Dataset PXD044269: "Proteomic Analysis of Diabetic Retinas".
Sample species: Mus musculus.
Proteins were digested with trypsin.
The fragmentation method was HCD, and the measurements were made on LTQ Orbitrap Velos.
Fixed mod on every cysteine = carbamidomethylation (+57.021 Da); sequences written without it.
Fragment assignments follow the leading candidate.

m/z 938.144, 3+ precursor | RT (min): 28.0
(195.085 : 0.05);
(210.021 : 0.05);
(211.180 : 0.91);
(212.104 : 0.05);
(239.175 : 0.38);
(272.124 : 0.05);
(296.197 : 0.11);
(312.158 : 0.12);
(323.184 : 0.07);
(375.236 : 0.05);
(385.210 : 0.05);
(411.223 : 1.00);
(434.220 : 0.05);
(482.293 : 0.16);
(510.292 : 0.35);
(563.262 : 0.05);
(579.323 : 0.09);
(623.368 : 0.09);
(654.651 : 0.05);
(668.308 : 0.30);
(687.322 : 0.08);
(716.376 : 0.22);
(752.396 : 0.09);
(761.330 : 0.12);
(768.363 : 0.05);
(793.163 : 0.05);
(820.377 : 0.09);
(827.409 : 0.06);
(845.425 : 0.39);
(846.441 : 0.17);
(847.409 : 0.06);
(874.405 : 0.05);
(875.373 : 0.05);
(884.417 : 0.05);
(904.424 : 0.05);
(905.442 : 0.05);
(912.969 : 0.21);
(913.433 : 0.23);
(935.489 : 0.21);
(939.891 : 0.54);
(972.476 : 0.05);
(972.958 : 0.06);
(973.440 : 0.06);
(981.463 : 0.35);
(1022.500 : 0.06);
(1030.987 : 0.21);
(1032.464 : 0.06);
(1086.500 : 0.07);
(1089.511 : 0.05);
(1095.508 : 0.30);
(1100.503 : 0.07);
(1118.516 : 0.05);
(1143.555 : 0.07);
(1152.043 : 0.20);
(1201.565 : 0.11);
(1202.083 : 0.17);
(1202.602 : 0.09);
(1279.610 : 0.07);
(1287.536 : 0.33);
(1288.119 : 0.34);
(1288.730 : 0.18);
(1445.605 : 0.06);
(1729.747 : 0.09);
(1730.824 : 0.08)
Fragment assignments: internal HG = 195.085, a2 = 211.180, b2 = 239.175, internal GDV = 272.124, b3 = 296.197, y3 = 375.236, b4 = 411.223, a5 = 482.293, b5 = 510.292, y5 = 579.323, b6 = 623.368, y11++ = 687.322, y6 = 716.376, y13++ = 820.377, y7-H2O = 827.409, y7 = 845.425, y14++ = 884.417, y15-NH3++ = 904.424, y16-H2O++ = 972.476, y16-NH3++ = 972.958, y16++ = 981.463, y17-NH3++ = 1022.500, y17++ = 1030.987, y18-H2O++ = 1086.500, y18++ = 1095.508, y19-NH3++ = 1143.555, y19++ = 1152.043
Top candidate: (+26.02)-VLGDVIEVHGKHEERQDEHGFISR
ID confidence: fairly confident
Modifications: an acetaldehyde adduct on the N-terminus; Protein: Alpha-crystallin B chain (Cryab, P23927); Taxon: Mus musculus; Measured neutral mass: 2811.410 Da; Order not shown by the fragments: V1-L2, H9-G10, H12-E13, E14-D17, G20-F21, I22-R24